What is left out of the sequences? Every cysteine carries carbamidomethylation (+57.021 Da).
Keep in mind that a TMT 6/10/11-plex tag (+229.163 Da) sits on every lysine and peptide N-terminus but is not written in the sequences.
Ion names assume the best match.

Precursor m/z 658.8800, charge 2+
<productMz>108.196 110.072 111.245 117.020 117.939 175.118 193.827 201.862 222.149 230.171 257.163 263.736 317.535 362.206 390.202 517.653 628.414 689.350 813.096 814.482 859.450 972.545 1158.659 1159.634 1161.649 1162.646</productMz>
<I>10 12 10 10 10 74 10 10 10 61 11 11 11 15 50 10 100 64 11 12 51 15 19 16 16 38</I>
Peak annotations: 175.118: y1; 628.414: y6; 814.482: y8; 390.202: b1; 689.350: b4; 859.450: b6; 972.545: b7; 257.163: y2-NH3; 362.206: a1; 230.171: intact tag
Candidate peptides: {"CIADLGLAVR": "confident"}
Modifications: only the fixed ones
Chemical formula: C54[13C]4H102N15[15N]O16S
Monoisotopic mass: 1315.7485 Da
Precursor error: -2.3 ppm
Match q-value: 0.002
Measured neutral mass: 1315.745 Da
Specificity: one end was not made by the enzyme
Stretches of unproven order: A3-D4, L5-G6, A8-V9

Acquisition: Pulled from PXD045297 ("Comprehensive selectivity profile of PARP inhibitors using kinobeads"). The material is from Homo sapiens. Digested with trypsin.